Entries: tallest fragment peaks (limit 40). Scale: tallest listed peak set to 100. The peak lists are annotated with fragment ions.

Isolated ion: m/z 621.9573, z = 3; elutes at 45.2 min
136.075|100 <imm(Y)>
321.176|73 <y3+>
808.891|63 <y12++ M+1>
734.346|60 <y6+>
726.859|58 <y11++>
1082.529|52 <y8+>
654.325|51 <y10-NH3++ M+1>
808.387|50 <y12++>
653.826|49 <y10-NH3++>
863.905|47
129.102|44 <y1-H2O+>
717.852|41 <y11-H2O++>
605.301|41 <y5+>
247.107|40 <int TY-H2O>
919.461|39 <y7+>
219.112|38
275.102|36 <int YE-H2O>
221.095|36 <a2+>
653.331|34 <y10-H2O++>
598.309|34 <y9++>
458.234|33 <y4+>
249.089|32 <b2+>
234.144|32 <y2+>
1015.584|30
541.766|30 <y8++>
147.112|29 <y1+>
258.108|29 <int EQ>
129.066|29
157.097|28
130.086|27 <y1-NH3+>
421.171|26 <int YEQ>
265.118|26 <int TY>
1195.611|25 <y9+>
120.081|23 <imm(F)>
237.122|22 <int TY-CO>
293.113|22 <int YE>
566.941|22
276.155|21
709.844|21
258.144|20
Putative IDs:
- M(ox)TYEQLYK(cam)EFHSSK [strong, 90%]
Error: -0.4 ppm
Matched intensity: 83%
Cleavages seen: 11 of 13
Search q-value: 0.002
Protein: Dolichyl-diphosphooligosaccharide--protein glycosyltransferase subunit OST5 (OST5, Q92316)
Protein positions: 1-14
Species: Saccharomyces cerevisiae
Precursor neutral mass: 1862.850 Da
Residues whose order the peaks leave open: M1-T2, E4-Q5

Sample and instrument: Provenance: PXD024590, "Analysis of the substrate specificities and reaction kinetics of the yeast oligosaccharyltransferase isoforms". The sample comes from Saccharomyces cerevisiae. Sample details: strain: BY4742 derivative; material: purified oligosaccharyltransferase complex; genotype: OST3 complex only (ost6 deletion, OST3 overexpression, OST4-1D4 tag); extract: tryptic peptides, EndoH deglycosylated. The digestion used trypsin. Recorded with HCD fragmentation (instrument: Q Exactive).